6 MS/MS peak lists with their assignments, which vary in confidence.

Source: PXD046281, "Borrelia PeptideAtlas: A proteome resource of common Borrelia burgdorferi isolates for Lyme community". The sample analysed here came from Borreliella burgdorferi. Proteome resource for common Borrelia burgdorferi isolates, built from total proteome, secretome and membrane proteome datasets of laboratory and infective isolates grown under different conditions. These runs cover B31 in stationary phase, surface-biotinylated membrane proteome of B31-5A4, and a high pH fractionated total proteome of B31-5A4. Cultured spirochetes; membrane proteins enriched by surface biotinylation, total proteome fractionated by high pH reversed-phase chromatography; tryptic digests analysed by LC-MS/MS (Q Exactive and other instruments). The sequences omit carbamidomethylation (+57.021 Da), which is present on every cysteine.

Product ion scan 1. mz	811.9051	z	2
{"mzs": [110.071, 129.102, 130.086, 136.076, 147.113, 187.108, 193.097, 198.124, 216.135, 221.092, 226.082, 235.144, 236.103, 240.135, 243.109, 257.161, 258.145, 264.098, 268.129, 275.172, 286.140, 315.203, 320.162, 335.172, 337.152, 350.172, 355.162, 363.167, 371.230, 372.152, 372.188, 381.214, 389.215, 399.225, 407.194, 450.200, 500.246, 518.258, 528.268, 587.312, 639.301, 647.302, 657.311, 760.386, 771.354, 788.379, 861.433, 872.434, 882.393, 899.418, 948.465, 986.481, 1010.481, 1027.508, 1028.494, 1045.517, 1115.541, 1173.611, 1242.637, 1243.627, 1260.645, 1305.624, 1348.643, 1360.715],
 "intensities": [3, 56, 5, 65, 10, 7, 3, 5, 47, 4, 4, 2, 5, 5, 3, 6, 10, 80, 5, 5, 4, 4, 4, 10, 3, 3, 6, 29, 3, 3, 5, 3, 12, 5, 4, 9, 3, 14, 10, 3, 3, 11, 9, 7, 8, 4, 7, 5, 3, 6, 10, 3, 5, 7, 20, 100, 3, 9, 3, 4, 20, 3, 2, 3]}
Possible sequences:
1) (ac)-GYVSKPSTLEENQK selected as M+1 - high
PTMs: acetylation on the N-terminus; Calculated mass: 1620.7995 Da; Intensity explained: 69%
Ions assigned: 129.102 (y1-H2O); 130.086 (y1-NH3); 136.076 (imm Y); 147.113 (y1); 187.108 (int(VS)); 198.124 (int(SK-H2O)); 216.135 (int(SK)); 243.109 (int(NQ)); 257.161 (y2-H2O); 258.145 (y2-NH3); 268.129 (int(PST-H2O)); 275.172 (y2); 286.140 (int(PST)); 315.203 (int(VSK)); 350.172 (int(YVS)); 372.152 (int(ENQ)); 372.188 (y3-NH3); 389.215 (y3); 399.225 (int(PSTL)); 500.246 (y4-H2O); 518.258 (y4); 528.268 (int(PSTLE)); 587.312 (y10++); 647.302 (y5); 657.311 (int(PSTLEE)); 760.386 (y6); 861.433 (y7); 948.465 (y8); 1027.508 (y9-H2O); 1028.494 (y9-NH3); 1045.517 (y9); 1173.611 (y10); 1242.637 (y11-H2O); 1243.627 (y11-NH3); 1260.645 (y11)

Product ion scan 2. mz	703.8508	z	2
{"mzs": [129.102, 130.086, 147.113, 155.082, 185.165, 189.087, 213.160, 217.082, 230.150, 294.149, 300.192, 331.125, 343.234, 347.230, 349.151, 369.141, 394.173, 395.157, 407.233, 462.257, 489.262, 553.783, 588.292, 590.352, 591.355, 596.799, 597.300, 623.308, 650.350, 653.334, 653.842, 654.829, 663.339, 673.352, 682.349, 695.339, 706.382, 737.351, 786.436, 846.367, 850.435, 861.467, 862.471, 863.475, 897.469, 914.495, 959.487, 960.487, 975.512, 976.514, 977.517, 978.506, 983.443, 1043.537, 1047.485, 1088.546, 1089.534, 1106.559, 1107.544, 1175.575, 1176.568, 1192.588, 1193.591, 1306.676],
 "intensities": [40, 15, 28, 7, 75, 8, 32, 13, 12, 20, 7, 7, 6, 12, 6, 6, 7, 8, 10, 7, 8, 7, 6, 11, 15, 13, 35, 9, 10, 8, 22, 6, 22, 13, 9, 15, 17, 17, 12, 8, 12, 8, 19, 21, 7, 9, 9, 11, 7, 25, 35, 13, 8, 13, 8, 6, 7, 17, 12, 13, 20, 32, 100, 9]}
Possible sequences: no peptide assigned

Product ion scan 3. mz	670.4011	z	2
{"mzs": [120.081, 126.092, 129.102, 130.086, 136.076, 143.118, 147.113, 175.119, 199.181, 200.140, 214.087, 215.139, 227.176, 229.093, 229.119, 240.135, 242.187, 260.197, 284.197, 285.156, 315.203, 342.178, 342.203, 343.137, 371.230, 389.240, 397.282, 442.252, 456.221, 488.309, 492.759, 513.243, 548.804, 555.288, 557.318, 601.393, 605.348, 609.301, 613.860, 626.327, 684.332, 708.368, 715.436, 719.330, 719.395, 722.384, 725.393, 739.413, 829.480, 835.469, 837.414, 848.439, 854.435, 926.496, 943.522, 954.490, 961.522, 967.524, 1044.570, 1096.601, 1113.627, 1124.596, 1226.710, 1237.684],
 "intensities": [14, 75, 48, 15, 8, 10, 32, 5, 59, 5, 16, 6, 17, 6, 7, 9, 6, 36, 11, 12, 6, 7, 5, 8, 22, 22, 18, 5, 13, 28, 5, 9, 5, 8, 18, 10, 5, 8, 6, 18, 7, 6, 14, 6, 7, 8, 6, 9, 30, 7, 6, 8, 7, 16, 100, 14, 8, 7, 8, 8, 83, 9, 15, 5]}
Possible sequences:
1) ILK(ac)NNNIVELK - high
2) (ac)-ILKNNNIVELK - very low
Same sequence; the site is what is uncertain.
PTMs: acetylation on K3; Calculated mass: 1338.7871 Da; Intensity explained: 79%
Ions assigned (first sequence): 126.092 (imm K(ac)-NH3); 129.102 (y1-H2O); 130.086 (y1-NH3); 143.118 (imm K(ac)); 147.113 (y1); 199.181 (a2); 227.176 (b2); 229.093 (int(NN)); 229.119 (int(VE)); 242.187 (y2-H2O); 260.197 (y2); 284.197 (int(LK(ac))); 285.156 (int(K(ac)N)); 342.178 (int(NNI)); 342.203 (int(IVE)); 343.137 (int(NNN)); 371.230 (y3-H2O); 389.240 (y3); 397.282 (b3); 456.221 (int(NNNI)); 488.309 (y4); 513.243 (int(K(ac)NNN)); 548.804 (y9-NH3++); 557.318 (y9++); 601.393 (y5); 605.348 (y10-NH3++); 613.860 (y10++); 715.436 (y6); 722.384 (b6-NH3); 739.413 (b6); 829.480 (y7); 835.469 (b7-NH3); 926.496 (y8-NH3); 943.522 (y8); 1096.601 (y9-NH3); 1113.627 (y9); 1226.710 (y10)

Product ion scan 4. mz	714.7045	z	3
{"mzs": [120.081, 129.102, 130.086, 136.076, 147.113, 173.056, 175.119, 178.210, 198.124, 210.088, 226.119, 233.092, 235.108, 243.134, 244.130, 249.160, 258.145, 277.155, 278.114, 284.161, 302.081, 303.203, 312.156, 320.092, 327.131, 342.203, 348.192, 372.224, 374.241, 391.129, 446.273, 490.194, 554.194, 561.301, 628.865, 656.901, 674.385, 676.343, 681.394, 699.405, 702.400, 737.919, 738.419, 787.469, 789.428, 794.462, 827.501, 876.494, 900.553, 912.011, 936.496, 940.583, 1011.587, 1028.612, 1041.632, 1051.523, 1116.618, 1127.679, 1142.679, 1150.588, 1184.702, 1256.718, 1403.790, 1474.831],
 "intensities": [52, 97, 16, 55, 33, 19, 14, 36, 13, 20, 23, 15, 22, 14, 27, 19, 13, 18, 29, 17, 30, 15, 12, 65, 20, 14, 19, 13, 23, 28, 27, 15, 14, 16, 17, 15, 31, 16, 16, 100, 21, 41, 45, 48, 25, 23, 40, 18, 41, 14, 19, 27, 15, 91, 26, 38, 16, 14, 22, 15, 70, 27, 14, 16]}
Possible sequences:
1) N(deam)GM(ox)AYIAFNTTIKPLDNLK selected as M+1 - very high
PTMs: deamidation on N1 and oxidation on M3; Calculated mass: 2140.0874 Da; Intensity explained: 55%
Ions assigned: 120.081 (imm F); 129.102 (y1-H2O); 130.086 (y1-NH3); 136.076 (imm Y); 147.113 (y1); 173.056 (b2); 235.108 (int(AY)); 249.160 (int(YI-CO)); 277.155 (int(YI)); 302.081 (b3-H2O); 320.092 (b3); 327.131 (b4-CH4SO); 348.192 (int(AYI)); 374.241 (y3); 391.129 (b4); 490.194 (b5-CH4SO); 554.194 (b5); 628.865 (y11++); 681.394 (y6-H2O); 699.405 (y6); 702.400 (y12++); 737.919 (y13++); 738.419 (y13++ isotope); 794.462 (y14++); 827.501 (y7); 940.583 (y8); 1041.632 (y9); 1142.679 (y10); 1256.718 (y11); 1403.790 (y12); 1474.831 (y13)

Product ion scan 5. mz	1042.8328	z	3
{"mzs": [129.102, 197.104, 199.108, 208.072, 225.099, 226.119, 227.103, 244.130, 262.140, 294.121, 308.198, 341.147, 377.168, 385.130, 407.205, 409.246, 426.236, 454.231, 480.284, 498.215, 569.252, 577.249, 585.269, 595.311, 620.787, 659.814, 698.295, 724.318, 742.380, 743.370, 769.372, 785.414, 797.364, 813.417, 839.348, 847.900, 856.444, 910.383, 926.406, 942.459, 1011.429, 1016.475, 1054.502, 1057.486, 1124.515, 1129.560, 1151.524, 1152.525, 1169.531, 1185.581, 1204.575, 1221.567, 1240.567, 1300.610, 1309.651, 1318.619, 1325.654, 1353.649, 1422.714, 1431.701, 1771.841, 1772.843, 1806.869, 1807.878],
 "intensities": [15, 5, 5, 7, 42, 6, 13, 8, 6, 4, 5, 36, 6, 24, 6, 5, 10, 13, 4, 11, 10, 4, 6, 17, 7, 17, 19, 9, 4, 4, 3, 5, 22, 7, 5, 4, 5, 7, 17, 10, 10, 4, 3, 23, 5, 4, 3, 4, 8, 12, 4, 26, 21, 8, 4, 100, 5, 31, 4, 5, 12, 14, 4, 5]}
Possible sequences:
1) SHCIAEVEKDAIPENLPPLTADFAEDKD selected as M+2 - moderate
2) SHCIAEVEKDAIPEN(deam)LPPLTADFAEDKD selected as M+1 - very low
The 1 Da shift has two readings: isotope or deamidation.
Ions assigned (first sequence): 197.104 (a2); 199.108 (int(PE-CO)); 225.099 (b2); 227.103 (int(PE)); 244.130 (y2-H2O); 262.140 (y2); 308.198 (int(LPP)); 341.147 (int(PEN)); 377.168 (y3); 385.130 (b3); 409.246 (int(PPLT)); 454.231 (int(IPEN)); 480.284 (int(PPLTA)); 498.215 (b4); 569.252 (b5); 577.249 (y5); 585.269 (b10++); 595.311 (int(PPLTAD)); 620.787 (b11++); 659.814 (y12++); 698.295 (b6); 724.318 (y6); 769.372 (a7); 797.364 (b7); 839.348 (y7); 910.383 (y8); 926.406 (b8); 1011.429 (y9); 1054.502 (b9); 1124.515 (y10); 1151.524 (b10-H2O); 1152.525 (b10-H2O isotope); 1169.531 (b10); 1221.567 (y11); 1240.567 (b11); 1300.610 (y12-H2O); 1318.619 (y12); 1325.654 (a12); 1353.649 (b12); 1431.701 (y13); 1771.841 (y16); 1772.843 (y16 isotope); 1806.869 (b16); 1807.878 (b16 isotope)

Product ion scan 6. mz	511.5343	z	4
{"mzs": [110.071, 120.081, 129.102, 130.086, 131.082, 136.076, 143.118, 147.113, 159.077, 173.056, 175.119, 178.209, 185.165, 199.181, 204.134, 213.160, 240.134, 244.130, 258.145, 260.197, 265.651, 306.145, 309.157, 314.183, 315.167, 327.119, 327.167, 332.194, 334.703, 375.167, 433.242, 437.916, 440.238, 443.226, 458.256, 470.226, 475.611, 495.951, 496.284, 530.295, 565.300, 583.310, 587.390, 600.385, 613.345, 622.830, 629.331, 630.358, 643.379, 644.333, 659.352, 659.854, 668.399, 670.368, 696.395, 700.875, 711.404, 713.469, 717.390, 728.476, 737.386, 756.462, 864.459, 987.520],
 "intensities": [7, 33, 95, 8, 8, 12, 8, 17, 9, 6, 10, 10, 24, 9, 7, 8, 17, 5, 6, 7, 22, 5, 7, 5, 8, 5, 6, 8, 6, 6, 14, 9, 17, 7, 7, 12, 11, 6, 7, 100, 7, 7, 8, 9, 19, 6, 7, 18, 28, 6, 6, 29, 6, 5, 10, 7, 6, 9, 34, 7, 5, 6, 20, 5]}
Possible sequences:
1) (ac)-EKEFLKPEDKILPTQGK selected as M+1 - very high
PTMs: acetylation on the N-terminus; Calculated mass: 2041.1096 Da; Intensity explained: 49%
Ions assigned: 120.081 (imm F); 129.102 (y1-H2O); 130.086 (y1-NH3); 147.113 (y1); 204.134 (y2); 265.651 (y5++); 309.157 (int(PTQ-H2O)); 314.183 (y3-H2O); 315.167 (y3-NH3); 327.167 (int(PTQ)); 332.194 (y3); 433.242 (y4); 470.226 (int(KPED)); 530.295 (y5); 583.310 (int(PEDKI)); 613.345 (y11++); 643.379 (y6); 696.395 (int(PEDKIL)); 756.462 (y7)